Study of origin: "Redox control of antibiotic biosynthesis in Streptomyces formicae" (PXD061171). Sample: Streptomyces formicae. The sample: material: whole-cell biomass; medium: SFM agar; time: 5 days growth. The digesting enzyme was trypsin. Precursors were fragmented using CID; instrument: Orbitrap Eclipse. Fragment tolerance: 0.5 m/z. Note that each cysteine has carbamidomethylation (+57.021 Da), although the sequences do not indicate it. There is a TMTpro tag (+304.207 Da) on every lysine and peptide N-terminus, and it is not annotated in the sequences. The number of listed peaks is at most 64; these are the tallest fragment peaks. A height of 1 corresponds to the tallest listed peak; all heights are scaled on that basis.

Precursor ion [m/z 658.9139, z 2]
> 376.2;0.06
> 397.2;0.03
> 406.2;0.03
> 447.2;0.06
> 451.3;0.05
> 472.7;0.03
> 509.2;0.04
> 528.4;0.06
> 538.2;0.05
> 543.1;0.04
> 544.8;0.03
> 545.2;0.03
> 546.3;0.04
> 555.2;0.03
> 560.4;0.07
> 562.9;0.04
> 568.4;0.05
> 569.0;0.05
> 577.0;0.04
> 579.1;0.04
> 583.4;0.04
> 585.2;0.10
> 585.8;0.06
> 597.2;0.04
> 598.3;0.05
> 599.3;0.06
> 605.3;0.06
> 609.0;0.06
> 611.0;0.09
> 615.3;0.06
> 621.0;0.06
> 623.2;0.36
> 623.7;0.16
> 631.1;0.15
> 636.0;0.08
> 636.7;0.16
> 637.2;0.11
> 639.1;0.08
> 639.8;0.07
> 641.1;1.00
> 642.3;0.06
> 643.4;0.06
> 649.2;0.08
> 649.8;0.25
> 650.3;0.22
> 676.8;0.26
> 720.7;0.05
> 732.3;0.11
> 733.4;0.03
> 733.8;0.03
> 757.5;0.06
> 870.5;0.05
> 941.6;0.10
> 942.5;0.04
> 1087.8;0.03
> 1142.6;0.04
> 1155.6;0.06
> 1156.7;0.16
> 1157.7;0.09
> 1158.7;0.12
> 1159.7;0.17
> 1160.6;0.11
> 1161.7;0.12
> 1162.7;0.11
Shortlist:
1. AALATPLLSR (firm)
Modified residues: only the fixed ones; Molecular formula: C53[13C]7H106N14[15N]2O16; Precursor mass error: -1.2 ppm; Intensity explained: 18%; Backbone bonds with an ion: 6 of 9; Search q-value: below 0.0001; Protein's organism: Streptomyces formicae; Order taken from the database: P6-S9
Fragment matches:
585.2  y5
757.5  y7
870.5  y8
941.6  y9
376.2  b1
447.2  b2
560.4  b3
631.1  b4
732.3  b5
1142.6  b9
649.8  precursor-H2O^2+
733.4  b5 13C